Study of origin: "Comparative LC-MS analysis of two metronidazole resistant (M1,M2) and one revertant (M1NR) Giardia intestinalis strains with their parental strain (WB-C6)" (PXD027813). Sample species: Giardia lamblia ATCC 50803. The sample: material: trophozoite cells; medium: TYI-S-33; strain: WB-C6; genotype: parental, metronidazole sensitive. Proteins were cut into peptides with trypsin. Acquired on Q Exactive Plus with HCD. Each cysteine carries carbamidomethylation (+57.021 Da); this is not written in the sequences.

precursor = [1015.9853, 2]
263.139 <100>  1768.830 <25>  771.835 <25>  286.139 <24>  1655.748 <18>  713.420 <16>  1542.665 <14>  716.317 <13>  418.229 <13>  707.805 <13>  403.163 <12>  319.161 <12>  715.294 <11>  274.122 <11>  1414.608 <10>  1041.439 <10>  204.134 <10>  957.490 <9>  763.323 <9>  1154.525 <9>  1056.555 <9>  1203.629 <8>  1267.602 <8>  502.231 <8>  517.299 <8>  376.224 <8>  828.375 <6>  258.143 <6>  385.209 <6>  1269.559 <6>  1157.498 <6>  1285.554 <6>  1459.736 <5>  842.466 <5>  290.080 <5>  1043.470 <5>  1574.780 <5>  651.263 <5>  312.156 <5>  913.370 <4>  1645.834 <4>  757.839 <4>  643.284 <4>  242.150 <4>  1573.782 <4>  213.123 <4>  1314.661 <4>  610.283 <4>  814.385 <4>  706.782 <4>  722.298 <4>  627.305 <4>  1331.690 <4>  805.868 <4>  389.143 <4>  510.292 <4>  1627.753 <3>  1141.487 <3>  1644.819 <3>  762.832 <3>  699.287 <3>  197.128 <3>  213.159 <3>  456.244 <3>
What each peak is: 263.139: y2; 376.224: y3; 274.122: b2; 403.163: b3; 502.231: b4; 1043.470: b9; 1157.498: b10; 1285.554: b11; 643.284: b11²⁺; 1414.608: b12; 707.805: b12²⁺; 1542.665: b13; 771.835: b13²⁺; 1655.748: b14; 828.375: b14²⁺; 1768.830: b15; 699.287: b12-NH3²⁺; 762.832: b13-H2O²⁺; 763.323: b13-NH3²⁺; 1627.753: a14; 197.128: int VP; 242.150: int QI; 290.080: int CE
Match: ICEVPHGSYNQEQIIPF - 0.99
Modifications: only the fixed ones
Theoretical neutral mass: 2029.9568 Da
Precursor error: -0.4 ppm
Bond coverage: 10 of 16
Source protein: Aminoacyl-histidine dipeptidase (GL50803_008407, A8BS90)
Location: 29-45
Taxon: Giardia intestinalis
Neutral mass: 2029.956 Da
Specificity: one end was not made by the enzyme